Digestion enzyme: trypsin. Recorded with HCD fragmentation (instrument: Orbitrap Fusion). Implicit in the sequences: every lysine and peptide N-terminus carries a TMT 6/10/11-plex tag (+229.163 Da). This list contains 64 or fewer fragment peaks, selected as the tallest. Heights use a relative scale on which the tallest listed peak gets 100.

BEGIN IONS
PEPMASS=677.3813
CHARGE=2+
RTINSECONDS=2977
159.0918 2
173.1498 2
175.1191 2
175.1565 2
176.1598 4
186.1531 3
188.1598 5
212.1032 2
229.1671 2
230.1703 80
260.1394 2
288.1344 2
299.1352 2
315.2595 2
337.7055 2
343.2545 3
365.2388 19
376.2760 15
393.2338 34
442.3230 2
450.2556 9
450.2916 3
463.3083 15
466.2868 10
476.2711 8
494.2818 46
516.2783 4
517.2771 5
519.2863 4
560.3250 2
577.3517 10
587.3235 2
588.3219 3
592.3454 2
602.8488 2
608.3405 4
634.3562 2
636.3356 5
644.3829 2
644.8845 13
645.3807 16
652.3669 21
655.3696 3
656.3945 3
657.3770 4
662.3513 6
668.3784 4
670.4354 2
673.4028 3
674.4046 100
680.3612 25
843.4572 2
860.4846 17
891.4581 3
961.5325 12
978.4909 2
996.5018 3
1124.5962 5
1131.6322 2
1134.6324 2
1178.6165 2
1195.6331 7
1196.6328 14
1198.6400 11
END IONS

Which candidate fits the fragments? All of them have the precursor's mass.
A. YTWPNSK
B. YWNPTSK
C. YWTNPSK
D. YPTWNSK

Best fit: A
In terms of matched b and y ions, the counts are 12 for A, 6 for B, 9 for C and 7 for D.

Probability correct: 0.99
Peak assignments:
  159.0918 imm(W)
  212.1032 internal PN
  230.1703 tag ion
  260.1394 internal TW-CO
  288.1344 internal TW
  299.1352 internal PNS
  337.7055 y4^2
  365.2388 a1
  376.2760 y1
  393.2338 b1
  463.3083 y2
  466.2868 a2
  476.2711 b2-H2O
  494.2818 b2
  560.3250 y3-NH3
  577.3517 y3
  652.3669 a3
  656.3945 y4-H2O
  657.3770 y4-NH3
  662.3513 b3-H2O
  668.3784 precursor-H2O^2
  674.4046 y4
  680.3612 b3
  843.4572 y5-NH3
  860.4846 y5
  891.4581 b5
  961.5325 y6
  978.4909 b6